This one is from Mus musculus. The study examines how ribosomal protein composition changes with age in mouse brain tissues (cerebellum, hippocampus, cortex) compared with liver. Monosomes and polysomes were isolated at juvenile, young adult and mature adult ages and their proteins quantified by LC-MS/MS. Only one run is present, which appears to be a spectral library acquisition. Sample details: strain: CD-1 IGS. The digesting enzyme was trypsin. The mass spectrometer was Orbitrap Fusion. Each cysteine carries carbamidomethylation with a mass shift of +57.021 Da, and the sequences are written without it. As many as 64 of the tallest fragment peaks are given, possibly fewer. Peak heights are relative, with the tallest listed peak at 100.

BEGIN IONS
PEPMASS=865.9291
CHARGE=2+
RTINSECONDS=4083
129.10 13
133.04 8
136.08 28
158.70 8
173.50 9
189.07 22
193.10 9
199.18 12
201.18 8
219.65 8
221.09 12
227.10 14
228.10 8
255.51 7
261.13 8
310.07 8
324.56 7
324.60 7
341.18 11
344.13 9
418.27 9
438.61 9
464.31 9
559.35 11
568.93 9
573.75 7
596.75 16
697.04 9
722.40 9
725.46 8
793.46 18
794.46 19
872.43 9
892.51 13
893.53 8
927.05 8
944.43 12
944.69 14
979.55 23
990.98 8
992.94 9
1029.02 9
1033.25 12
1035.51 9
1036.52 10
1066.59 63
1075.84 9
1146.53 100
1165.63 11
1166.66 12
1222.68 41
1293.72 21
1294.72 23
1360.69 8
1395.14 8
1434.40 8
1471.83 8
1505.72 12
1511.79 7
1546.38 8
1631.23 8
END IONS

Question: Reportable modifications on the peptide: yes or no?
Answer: Negative.

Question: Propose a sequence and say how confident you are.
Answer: {"GYGCAGVSSVAYGLLTR": 0.99}

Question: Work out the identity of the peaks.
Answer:
559.35	y5
793.46	y7 +AY
892.51	y8 +V
979.55	y9 +S
1066.59	y10 +S
1222.68	y12 +GV
1293.72	y13 +A
221.09	b2 +GY
193.10	a2
133.04	C(cam) immonium
136.08	Y immonium
1294.72	y13 isotope

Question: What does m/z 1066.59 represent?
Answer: The annotation at m/z 1066.59 is y10, which stands for the last 10 residues (SSVAYGLLTR), charge 1+.

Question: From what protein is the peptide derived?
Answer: Glutaryl-CoA dehydrogenase, mitochondrial (Gcdh, Q60759), residues 112 to 128.